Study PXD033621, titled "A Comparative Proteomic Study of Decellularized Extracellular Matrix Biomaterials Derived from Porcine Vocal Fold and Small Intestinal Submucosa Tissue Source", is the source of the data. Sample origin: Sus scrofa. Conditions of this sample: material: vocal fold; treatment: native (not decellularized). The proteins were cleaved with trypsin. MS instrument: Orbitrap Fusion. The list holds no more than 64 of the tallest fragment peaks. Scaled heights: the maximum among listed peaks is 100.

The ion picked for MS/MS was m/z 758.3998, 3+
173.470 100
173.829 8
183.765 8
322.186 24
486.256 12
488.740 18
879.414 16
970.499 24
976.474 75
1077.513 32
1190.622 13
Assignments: 322.186 y2, 488.740 y8++, 879.414 y7, 970.499 b9, 976.474 y8, 1077.513 y9, 1190.622 y10
Likeliest peptide: VGC[+58.0055]LQLINALITPAEELDFR
Match confidence: fairly high
Mods: carboxymethylation on C3
Calculated mass: 2272.1773 Da
Mass error: +0.1 ppm
Intensity explained: 61%
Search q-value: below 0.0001
Observed mass: 2272.178 Da
Order not shown by the fragments: V1-A9, A14-D18, F19-R20